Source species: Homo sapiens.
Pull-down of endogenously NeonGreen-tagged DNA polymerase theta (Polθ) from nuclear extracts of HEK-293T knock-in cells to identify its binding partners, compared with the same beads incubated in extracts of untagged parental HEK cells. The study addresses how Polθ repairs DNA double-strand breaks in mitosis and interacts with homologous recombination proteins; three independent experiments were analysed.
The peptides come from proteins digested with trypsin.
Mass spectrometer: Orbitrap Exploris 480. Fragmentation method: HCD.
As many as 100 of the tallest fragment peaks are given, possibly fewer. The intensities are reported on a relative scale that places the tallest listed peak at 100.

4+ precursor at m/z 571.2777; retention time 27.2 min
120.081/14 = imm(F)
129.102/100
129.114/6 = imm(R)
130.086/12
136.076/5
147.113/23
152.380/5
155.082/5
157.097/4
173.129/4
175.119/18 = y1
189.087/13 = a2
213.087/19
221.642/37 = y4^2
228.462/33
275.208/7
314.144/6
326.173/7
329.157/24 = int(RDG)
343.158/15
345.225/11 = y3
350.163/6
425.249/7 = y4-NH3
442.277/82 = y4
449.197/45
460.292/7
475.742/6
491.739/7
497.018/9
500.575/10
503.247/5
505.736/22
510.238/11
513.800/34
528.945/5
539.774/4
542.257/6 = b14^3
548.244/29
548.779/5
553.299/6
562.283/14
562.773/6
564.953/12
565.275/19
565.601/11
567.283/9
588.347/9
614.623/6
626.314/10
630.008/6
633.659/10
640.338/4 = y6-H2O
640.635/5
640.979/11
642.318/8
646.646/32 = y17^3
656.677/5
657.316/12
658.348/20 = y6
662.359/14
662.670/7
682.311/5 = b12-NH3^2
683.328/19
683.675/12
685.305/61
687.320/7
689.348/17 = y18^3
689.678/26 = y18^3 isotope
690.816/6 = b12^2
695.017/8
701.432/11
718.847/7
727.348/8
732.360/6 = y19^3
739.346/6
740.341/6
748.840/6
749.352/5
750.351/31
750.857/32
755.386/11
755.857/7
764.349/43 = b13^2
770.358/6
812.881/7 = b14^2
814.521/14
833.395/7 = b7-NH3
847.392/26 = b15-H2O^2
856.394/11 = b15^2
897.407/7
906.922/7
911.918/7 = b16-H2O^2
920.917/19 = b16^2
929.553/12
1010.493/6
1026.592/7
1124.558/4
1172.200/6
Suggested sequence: SEKPHDRDRDGSFPSEPGLR - 99%
Mods: none | Chemical formula: C95H148N32O34 | Calculated mass: 2281.0836 Da | Share of listed intensity explained: 33% | Bond coverage: 10 of 19 | Protein: Cdc42 effector protein 1 (CDC42EP1, Q00587) | Precursor neutral mass: 2281.082 Da
Likely co-fragmented peptide: FREDHPDLIQNAKK, charge 3, m/z 570.97; its peaks: y1 147.113, y2 275.208, y4 460.292, b4 548.244, y5 588.347, b5 685.305, y6 701.432, y7 814.521, y9 1026.592